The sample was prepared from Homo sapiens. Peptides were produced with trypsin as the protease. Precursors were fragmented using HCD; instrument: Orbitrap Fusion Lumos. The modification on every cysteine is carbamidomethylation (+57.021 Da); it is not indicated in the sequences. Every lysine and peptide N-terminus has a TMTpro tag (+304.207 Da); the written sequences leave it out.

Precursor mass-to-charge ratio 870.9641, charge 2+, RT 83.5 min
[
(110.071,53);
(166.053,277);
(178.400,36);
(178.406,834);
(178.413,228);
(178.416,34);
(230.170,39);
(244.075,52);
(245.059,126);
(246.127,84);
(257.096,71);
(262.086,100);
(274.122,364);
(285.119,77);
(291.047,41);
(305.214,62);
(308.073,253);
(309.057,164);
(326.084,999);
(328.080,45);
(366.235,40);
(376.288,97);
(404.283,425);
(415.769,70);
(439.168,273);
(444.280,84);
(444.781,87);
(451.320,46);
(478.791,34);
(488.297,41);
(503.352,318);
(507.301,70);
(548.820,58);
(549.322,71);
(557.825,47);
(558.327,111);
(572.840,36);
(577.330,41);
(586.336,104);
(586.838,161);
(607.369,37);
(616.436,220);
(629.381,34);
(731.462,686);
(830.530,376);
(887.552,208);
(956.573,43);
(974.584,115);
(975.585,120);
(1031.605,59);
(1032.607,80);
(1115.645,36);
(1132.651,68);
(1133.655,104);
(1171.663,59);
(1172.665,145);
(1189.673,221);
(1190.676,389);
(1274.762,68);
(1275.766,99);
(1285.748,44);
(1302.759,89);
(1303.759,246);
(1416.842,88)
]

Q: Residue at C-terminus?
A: M = methionine.

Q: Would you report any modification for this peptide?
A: Yes, modified as follows: oxidation on M14.

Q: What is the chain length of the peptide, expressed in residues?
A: The peptide is 14 residues long.

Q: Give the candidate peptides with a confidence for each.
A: VVLDVGSGTGILCM[Oxidation], 99%

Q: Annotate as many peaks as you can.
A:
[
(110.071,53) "n/a";
(166.053,277) "y1";
(178.400,36) "n/a";
(178.406,834) "n/a";
(178.413,228) "n/a";
(178.416,34) "n/a";
(230.170,39) "n/a";
(244.075,52) "n/a";
(245.059,126) "n/a";
(246.127,84) "int(LC-CO)";
(257.096,71) "n/a";
(262.086,100) "y2-CH4SO";
(274.122,364) "int(LC)";
(285.119,77) "n/a";
(291.047,41) "n/a";
(305.214,62) "cleaved tag";
(308.073,253) "y2-H2O";
(309.057,164) "n/a";
(326.084,999) "y2";
(328.080,45) "n/a";
(366.235,40) "n/a";
(376.288,97) "a1";
(404.283,425) "b1";
(415.769,70) "n/a";
(439.168,273) "y3";
(444.280,84) "n/a";
(444.781,87) "n/a";
(451.320,46) "n/a";
(478.791,34) "n/a";
(488.297,41) "n/a";
(503.352,318) "b2";
(507.301,70) "n/a";
(548.820,58) "n/a";
(549.322,71) "n/a";
(557.825,47) "n/a";
(558.327,111) "n/a";
(572.840,36) "n/a";
(577.330,41) "n/a";
(586.336,104) "n/a";
(586.838,161) "n/a";
(607.369,37) "n/a";
(616.436,220) "b3";
(629.381,34) "n/a";
(731.462,686) "b4";
(830.530,376) "b5";
(887.552,208) "b6";
(956.573,43) "b7-H2O";
(974.584,115) "b7";
(975.585,120) "b7 isotope";
(1031.605,59) "b8";
(1032.607,80) "n/a";
(1115.645,36) "n/a";
(1132.651,68) "b9";
(1133.655,104) "n/a";
(1171.663,59) "b10-H2O";
(1172.665,145) "n/a";
(1189.673,221) "b10";
(1190.676,389) "n/a";
(1274.762,68) "a11";
(1275.766,99) "a11 isotope";
(1285.748,44) "n/a";
(1302.759,89) "b11";
(1303.759,246) "n/a";
(1416.842,88) "n/a"
]

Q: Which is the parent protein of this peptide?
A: Protein arginine N-methyltransferase 1 (PRMT1, Q99873), residues 91 to 104.

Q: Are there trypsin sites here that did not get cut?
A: None.

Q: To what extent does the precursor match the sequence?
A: We calculate m/z 870.9634, so the error is +0.8 ppm.

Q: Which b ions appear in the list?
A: b1, b2, b3, b4, b5, b6, b7, b8, b9, b10 and b11.